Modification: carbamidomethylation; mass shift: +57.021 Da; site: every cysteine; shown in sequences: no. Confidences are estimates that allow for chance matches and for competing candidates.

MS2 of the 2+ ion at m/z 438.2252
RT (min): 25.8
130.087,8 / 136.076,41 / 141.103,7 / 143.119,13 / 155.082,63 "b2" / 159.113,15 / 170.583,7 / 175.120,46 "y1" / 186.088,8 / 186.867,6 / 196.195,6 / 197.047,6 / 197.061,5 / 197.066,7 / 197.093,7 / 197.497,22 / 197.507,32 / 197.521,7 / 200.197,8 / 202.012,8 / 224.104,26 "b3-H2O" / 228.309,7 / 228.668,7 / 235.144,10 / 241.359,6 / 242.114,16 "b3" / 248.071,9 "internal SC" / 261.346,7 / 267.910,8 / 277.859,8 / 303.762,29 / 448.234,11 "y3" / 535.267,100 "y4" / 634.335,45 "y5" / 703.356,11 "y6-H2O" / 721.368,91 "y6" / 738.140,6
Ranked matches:
1. GPSVSCIR (98%)
Modified residues: only the fixed ones
Calculated mass: 874.4331 Da
Error: +3.1 ppm
Bonds covered: 5 of 7
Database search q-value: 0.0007

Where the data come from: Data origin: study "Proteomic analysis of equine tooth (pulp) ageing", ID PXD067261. Taxonomy: Equus caballus. Sample conditions: material: dental pulp of cheek tooth; extract: guanidine hydrochloride extract. Digest: trypsin. Spectra from Q Exactive HF.